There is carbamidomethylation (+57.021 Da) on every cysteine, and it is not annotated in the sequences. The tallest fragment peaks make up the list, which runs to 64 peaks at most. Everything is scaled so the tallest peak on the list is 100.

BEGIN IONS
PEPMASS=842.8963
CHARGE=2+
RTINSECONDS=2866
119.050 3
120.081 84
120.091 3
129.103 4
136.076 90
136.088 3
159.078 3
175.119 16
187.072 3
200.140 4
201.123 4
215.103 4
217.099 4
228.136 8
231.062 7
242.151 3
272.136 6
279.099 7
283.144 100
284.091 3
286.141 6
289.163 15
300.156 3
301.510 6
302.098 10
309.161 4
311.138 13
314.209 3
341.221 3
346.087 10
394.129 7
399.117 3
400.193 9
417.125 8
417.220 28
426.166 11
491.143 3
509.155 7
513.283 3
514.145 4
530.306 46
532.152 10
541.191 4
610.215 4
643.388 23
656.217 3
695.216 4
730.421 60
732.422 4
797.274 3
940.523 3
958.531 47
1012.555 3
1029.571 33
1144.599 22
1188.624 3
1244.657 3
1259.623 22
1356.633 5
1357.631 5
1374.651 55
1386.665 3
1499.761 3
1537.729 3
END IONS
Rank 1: FYDDDADLSIIQNR [near certain]
Mass error: +2.4 ppm
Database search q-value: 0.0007
Peptide ends: one end was not made by the enzyme
Peak assignments: a2 283.144; Y immonium 136.076; F immonium 120.081; y6 730.421; y12 1374.651; y8 958.531; y4 530.306; y9 1029.571; y3 417.220; y5 643.388; y11 1259.623; y10 1144.599; y1 175.119; y2 289.163; b2 311.138; b3 426.166; internal-DDA 302.098; internal-DDD 346.087; y3-NH3 400.193; internal-DDDA 417.125; internal-YD 279.099; internal-DD 231.062; internal-YDDD 509.155; y2-NH3 272.136; y12-NH3 1357.631; y12-H2O 1356.633; internal-LS 201.123; b4 541.191; b5 656.217; y4-NH3 513.283; internal-ADL 300.156; y8-H2O 940.523; internal-LSI 314.209; internal-DA 187.072; internal-DA-CO 159.078; internal-IQ 242.151

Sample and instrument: The sample was prepared from Streptomyces peucetius subsp. caesius. The digestion used trypsin. The measurements used Q Exactive HF as the mass spectrometer and HCD for fragmentation.